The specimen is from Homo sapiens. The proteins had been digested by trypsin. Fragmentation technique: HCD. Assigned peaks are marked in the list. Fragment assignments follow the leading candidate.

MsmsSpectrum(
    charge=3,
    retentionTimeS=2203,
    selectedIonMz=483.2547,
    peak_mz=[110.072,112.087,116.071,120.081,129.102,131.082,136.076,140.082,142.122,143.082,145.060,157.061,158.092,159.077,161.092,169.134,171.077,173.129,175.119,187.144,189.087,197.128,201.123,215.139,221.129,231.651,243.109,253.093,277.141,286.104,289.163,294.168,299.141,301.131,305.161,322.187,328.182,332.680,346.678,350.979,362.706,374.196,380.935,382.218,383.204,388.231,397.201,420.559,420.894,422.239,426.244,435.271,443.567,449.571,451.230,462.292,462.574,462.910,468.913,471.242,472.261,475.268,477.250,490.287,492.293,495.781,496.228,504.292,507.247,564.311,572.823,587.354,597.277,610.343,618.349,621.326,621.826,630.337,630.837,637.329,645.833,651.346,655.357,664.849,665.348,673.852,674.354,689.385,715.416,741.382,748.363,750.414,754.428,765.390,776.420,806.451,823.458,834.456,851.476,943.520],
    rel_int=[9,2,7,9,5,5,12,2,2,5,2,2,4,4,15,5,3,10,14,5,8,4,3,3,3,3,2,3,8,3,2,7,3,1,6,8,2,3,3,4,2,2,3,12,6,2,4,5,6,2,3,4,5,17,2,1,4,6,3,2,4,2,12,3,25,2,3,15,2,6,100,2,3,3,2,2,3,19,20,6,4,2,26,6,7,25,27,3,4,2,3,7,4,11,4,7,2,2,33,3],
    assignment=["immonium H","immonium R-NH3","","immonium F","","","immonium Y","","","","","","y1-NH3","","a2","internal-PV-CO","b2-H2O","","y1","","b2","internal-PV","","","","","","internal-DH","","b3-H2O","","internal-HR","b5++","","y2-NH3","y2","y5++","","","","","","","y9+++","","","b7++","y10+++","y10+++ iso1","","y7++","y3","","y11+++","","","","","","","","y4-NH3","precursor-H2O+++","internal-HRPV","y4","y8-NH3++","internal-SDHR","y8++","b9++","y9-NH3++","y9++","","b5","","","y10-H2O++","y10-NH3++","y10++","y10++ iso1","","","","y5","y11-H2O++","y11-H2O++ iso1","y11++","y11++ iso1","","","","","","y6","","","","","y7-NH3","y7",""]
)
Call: TSDHRPVYGLFR 99%
Elemental formula: C65H98N20O18
Share of listed intensity explained: 72%
Bond coverage: 11 of 11
Residues whose order the peaks leave open: none